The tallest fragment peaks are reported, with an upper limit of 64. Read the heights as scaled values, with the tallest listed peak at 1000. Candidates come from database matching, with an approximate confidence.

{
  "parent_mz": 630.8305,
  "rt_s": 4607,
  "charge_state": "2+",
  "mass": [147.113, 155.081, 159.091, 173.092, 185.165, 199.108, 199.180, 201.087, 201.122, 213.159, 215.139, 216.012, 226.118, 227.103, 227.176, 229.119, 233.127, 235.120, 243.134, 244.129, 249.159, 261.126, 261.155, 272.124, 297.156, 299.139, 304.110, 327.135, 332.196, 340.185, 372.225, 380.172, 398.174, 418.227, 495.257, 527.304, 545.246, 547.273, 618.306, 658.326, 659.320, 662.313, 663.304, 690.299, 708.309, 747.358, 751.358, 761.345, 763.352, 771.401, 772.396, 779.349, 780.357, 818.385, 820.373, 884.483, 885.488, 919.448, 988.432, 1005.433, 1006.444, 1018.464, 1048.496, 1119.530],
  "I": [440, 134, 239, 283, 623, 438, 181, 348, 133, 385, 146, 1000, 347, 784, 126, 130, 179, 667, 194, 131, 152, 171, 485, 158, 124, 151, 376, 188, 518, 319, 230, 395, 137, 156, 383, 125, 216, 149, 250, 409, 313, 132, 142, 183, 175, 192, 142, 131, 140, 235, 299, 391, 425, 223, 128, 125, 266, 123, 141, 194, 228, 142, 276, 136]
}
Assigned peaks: 147.113 y1 +K, 820.373 y6, 919.448 y7 +V, 1048.496 y8 +E, 213.159 b2 +IV, 185.165 a2
Peptide call: IVEVFSEYFK, 90%
Calculated monoisotopic mass: 1259.6438 Da
Matched intensity: 12%
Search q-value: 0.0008
Neutral mass: 1259.646 Da
Probable co-eluting peptide: HPYFYAPELLYYANK, charge 3, m/z 630.31; its peaks: 235.120 b2, 261.155 y2, 495.257 y4, 545.246 b4, 708.309 b5, 771.401 y6, 779.349 b6, 884.483 y7

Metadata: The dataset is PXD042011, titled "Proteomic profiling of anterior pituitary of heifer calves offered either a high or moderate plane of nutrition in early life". Species: Bos taurus. Sample details: material: anterior pituitary; time: 21 weeks of age. The peptides come from proteins digested with trypsin. The instrument in this experiment was Q Exactive HF; ions were fragmented by HCD.